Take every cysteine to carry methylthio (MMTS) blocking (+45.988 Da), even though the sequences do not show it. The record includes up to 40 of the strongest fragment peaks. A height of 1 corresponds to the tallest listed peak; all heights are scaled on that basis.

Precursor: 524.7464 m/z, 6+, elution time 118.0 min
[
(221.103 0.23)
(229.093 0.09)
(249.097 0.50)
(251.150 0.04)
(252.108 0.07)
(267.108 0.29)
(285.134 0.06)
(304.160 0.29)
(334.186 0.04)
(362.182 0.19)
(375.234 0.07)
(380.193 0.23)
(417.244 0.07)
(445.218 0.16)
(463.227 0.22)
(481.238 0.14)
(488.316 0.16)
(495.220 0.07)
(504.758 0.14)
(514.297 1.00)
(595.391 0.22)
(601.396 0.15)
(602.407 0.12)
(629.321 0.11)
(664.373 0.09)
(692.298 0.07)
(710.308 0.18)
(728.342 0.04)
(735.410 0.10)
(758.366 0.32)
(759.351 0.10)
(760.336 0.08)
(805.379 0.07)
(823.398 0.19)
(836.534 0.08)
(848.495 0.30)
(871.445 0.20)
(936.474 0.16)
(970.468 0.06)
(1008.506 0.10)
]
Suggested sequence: EHLTEGGNMAFHNHLNDFAHIEDPLER (prob. 0.90)
Modifications: none
Chemical formula: C136H199N41O44S
Mass error: +1.0 ppm
Bond coverage: 11 of 26
Neutral mass: 3142.435 Da
Order taken from the database: E1-H2, E5-L15, N16-A19, E26-R27
Fragment assignments:
[
(221.103 0.23) n/a
(229.093 0.09) internal GGN
(249.097 0.50) b2-H2O+
(251.150 0.04) internal HL
(252.108 0.07) internal HN
(267.108 0.29) b2+
(285.134 0.06) internal FH
(304.160 0.29) y2+
(334.186 0.04) n/a
(362.182 0.19) b3-H2O+
(375.234 0.07) n/a
(380.193 0.23) b3+
(417.244 0.07) y3+
(445.218 0.16) n/a
(463.227 0.22) b4-H2O+
(481.238 0.14) b4+
(488.316 0.16) n/a
(495.220 0.07) internal HIED
(504.758 0.14) y8++
(514.297 1.00) y4+
(595.391 0.22) n/a
(601.396 0.15) n/a
(602.407 0.12) n/a
(629.321 0.11) y5+
(664.373 0.09) n/a
(692.298 0.07) n/a
(710.308 0.18) n/a
(728.342 0.04) y12++
(735.410 0.10) n/a
(758.366 0.32) y6+
(759.351 0.10) n/a
(760.336 0.08) n/a
(805.379 0.07) n/a
(823.398 0.19) n/a
(836.534 0.08) n/a
(848.495 0.30) n/a
(871.445 0.20) y7+
(936.474 0.16) n/a
(970.468 0.06) n/a
(1008.506 0.10) y8+
]

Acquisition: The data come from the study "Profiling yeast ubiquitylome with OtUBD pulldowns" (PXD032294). Organism: Saccharomyces cerevisiae. Conditions of this sample: material: whole cell lysate, affinity pulldown eluate; medium: YPD; time: mid-exponential phase. Digestion: trypsin. Instrument used: Q Exactive.